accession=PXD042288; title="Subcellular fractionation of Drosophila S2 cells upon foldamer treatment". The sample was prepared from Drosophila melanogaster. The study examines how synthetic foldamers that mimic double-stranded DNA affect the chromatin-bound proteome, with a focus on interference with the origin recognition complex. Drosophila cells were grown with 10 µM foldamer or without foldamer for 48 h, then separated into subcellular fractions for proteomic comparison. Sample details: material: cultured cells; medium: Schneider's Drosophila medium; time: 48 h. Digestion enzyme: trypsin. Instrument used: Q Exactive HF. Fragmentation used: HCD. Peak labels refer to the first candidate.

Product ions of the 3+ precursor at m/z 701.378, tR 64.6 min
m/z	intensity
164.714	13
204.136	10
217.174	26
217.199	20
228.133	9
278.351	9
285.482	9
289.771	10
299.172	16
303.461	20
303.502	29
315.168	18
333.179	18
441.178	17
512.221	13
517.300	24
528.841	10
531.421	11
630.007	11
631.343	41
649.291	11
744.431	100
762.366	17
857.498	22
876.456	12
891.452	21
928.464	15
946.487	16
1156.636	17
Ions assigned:
204.136  y2 +GK
333.179  y3 +E
517.300  y5 +AI
631.343  y6 +N
744.431  y7 +L
857.498  y8 +I
1156.636  y11 +ANN
649.291  b6
762.366  b7 +L
946.487  b9 +LA
315.168  y3-H2O
928.464  b9-H2O
228.133  internal NI
299.172  internal LNA
Leading candidate: TTIEM(+15.99)GLLAANNILNAIEGK (prob. 0.90)
Mods: oxidation on M5 | Cleavages seen: 9 of 19 | Source protein: Glyoxylate reductase/hydroxypyruvate reductase (CCG31673, Q9VII9) | Taxon: Drosophila melanogaster | Precursor neutral mass: 2101.112 Da | Residues whose order the peaks leave open: T1-G6, L8-A9, A10-N12, A16-I17, G19-K20